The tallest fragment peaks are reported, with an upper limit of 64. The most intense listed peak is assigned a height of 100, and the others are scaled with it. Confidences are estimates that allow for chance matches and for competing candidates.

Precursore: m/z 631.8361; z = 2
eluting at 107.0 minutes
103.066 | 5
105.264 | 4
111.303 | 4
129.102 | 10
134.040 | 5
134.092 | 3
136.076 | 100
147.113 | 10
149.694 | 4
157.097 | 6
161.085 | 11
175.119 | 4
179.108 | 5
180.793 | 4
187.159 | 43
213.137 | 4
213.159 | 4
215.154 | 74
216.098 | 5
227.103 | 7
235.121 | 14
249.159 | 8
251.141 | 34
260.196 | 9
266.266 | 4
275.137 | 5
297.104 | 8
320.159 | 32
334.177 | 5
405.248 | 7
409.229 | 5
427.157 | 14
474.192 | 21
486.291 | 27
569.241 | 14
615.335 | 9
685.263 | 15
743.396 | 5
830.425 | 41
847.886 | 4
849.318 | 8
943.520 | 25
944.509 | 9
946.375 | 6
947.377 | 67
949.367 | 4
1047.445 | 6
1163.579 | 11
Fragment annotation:
  147.113 y(1)+
  260.196 y(2)+
  486.291 y(4)+
  615.335 y(5)+
  743.396 y(6)+
  830.425 y(7)+
  943.520 y(8)+
  1163.579 y(10)+
  157.097 b(2)+
  320.159 b(3)+
  129.102 a(2)+
  334.177 internal GYL
  136.076 imm. Y
Candidate: VGYLSQEPELK [high]
Mods: none
Calculated mass: 1261.6554 Da
Share of listed intensity explained: 40%
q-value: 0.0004
Organism: Physcomitrium patens
Precursor neutral mass: 1261.658 Da
Order taken from the database: P8-E9

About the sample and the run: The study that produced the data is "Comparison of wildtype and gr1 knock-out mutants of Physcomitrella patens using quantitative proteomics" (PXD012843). This one is from Physcomitrium patens. The sample: material: protonema; treatment: low light; mixed genotypes: wild type background (plastid roGFP2 sensor line) and gr1 knockout. Digestion protease: trypsin. These are HCD spectra acquired on Q Exactive.